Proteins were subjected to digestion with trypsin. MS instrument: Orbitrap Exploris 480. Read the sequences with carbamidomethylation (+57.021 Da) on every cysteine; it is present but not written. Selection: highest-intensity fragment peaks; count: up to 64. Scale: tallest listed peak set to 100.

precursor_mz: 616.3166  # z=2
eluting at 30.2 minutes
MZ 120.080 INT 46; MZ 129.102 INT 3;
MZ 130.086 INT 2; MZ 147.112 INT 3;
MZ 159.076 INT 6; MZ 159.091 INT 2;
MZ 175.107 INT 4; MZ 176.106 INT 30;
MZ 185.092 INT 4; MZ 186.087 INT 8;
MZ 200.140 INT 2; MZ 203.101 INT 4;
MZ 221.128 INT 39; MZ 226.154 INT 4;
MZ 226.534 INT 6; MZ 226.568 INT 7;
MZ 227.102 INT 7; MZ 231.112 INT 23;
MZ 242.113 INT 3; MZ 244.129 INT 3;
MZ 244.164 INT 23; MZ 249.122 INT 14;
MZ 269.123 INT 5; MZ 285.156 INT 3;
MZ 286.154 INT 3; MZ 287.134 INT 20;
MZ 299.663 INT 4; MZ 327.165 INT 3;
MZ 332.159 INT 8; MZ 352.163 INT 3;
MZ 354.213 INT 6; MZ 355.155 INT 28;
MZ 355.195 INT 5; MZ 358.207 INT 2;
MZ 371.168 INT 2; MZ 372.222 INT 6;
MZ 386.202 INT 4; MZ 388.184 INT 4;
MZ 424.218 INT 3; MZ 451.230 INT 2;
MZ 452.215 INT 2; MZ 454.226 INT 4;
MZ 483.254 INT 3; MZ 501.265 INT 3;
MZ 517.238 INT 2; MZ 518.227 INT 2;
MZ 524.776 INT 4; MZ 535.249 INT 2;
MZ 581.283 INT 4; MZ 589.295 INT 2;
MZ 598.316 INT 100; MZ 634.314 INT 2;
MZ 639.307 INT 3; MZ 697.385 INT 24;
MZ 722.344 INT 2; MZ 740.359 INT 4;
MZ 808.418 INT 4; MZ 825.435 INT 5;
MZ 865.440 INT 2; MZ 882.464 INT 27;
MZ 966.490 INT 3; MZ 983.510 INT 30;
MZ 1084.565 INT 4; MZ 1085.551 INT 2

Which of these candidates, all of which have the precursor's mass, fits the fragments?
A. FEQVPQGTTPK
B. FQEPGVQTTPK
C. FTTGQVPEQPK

C = FTTGQVPEQPK. Matches among the b and y ions: 3 for A, 3 for B and 14 for C.

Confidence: 99%
Fragment assignments: immonium F at 120.08; y1-18 at 129.10; y1-17 at 130.09; y1 at 147.11; internal-TG at 159.08; internal-TT-28 at 175.11; internal-TT-18 at 185.09; internal-GQ at 186.09; internal-TT at 203.10; a2 at 221.13; y2-18 at 226.15; internal-PE at 227.10; b2-18 at 231.11; y2 at 244.16; b2 at 249.12; internal-TGQ-18 at 269.12; internal-GQV at 285.16; internal-TGQ at 287.13; y5^2 at 299.66; b3-18 at 332.16; y3-18 at 354.21; y3-17 at 355.20; y3 at 372.22; internal-TGQV at 386.20; internal-TTGQ at 388.18; internal-PEQP at 452.22; internal-QVPE at 454.23; y4-18 at 483.25; y4 at 501.27; b5-18 at 517.24; b5-17 at 518.23; b5 at 535.25; y5 at 598.32; b6 at 634.31; y6 at 697.39; y7-17 at 808.42; y7 at 825.44; y8-17 at 865.44; y8 at 882.46; y9-17 at 966.49; y9 at 983.51; y10 at 1084.57